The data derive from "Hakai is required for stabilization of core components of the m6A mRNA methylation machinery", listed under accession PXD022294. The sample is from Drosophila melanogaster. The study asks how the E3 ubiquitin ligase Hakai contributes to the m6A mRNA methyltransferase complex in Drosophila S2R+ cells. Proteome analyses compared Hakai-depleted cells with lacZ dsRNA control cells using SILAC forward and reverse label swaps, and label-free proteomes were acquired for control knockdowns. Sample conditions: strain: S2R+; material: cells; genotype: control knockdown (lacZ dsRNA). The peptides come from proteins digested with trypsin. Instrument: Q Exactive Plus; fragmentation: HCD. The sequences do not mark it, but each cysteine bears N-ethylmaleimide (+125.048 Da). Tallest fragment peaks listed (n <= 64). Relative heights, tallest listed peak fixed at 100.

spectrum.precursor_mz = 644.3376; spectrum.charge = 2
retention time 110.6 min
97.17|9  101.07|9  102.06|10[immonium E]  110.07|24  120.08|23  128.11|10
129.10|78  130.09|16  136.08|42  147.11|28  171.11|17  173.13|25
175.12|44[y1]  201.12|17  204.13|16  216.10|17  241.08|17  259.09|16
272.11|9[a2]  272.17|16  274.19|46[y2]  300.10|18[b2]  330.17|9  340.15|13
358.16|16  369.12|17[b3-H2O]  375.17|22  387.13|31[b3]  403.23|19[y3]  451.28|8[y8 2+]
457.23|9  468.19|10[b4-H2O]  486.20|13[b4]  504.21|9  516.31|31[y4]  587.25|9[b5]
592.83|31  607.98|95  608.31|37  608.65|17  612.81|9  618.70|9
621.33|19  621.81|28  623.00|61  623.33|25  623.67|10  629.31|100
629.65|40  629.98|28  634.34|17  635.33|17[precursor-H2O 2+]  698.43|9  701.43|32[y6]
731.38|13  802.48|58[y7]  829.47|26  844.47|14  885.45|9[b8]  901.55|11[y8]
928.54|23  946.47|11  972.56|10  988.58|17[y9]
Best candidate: CASVTGKLEVR
Assignment confidence: very strong, 99%
Next best: n/a
Molecular formula: C54H94N16O18S
Mass error: -3.6 ppm
Intensity explained: 27%
Bonds covered: 8 of 10
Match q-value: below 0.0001
Protein: Serine/threonine-protein kinase N (Pkn, A1Z7T0)
Residues: 373-383
Observed mass: 1286.661 Da
Order not fixed by the main ion series: C1-A2, G6-K7